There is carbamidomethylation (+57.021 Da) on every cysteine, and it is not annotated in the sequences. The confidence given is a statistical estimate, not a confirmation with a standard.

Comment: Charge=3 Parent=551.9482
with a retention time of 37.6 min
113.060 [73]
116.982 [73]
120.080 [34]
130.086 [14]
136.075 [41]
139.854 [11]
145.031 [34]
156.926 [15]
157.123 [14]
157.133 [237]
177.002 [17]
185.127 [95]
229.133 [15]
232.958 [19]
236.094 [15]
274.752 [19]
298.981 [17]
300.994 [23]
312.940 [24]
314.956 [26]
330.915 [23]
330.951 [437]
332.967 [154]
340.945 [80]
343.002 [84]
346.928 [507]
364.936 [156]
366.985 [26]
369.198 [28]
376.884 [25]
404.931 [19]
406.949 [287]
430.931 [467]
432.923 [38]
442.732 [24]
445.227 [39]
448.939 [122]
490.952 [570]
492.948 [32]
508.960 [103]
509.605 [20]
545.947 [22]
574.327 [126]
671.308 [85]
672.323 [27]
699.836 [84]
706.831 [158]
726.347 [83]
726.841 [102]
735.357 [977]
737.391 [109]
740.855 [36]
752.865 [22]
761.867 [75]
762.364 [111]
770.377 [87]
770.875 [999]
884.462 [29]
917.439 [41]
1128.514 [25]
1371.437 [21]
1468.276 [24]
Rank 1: LAANRDEFYSRPSK
Confidence in the match: 99%
Lower-ranked matches: none
Modifications: none | Explained intensity: 46% | Bonds covered: 7 of 13 | Source protein: Transport and Golgi organization protein 2 homolog (TANGO2, Q6ICL3) | Location: 22-35 | Species: Homo sapiens | Observed mass: 1652.823 Da
Fragment annotation: {"imm. F": 120.08, "y1-NH3": 130.09, "imm. Y": 136.08, "a2": 157.13, "b2": 185.13, "y6^2+": 369.20, "y7^2+": 442.73, "parent-H2O^3+": 545.95, "y5": 574.33, "y11^2+": 699.84, "y12-H2O^2+": 726.35, "y12-NH3^2+": 726.84, "y12^2+": 735.36, "y6": 737.39, "y13-H2O^2+": 761.87, "y13-NH3^2+": 762.36, "b7": 770.38, "y13^2+": 770.88, "y7": 884.46, "b8": 917.44, "y9": 1128.51}

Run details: Organism(s): Homo sapiens. Ions fragmented via HCD.